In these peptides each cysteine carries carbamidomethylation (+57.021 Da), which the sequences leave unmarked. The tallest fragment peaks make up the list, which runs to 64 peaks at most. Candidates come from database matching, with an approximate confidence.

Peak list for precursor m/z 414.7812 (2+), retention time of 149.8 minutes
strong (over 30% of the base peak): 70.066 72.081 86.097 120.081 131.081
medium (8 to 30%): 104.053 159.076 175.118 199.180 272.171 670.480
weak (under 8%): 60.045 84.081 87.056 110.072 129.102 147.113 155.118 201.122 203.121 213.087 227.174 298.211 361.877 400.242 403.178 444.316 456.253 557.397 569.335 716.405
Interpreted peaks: 147.113 y(1) +K, 444.316 y(4) +AII, 557.397 y(5) +L, 670.480 y(6) +L, 159.076 b(2) +SA, 129.102 y(1)-H2O, 60.045 a(1), 131.081 a(2), 199.180 internal LL-CO, 227.174 internal LL, 298.211 internal ALL, 84.081 immonium K-NH3, 86.097 immonium L/I
Interpretation: SALLAIIK, probability 98%
Calculated monoisotopic mass: 827.5480 Da; Precursor mass error: -0.2 ppm; From protein: PIN like domain-containing protein (PP_3067, Q88ID2); Residues: 68-75

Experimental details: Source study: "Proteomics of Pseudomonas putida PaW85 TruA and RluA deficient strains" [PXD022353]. Derived from Pseudomonas putida KT2440. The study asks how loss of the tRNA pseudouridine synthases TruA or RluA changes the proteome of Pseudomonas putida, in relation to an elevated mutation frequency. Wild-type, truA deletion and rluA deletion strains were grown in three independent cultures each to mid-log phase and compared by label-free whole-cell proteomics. Sample conditions: strain: PaW85 (KT2440 isogenic); material: whole cells; genotype: rluA deletion; medium: M9 glucose + casamino acids; time: mid-log phase. Peptides were produced with trypsin as the protease. Acquisition was done on LTQ Orbitrap XL.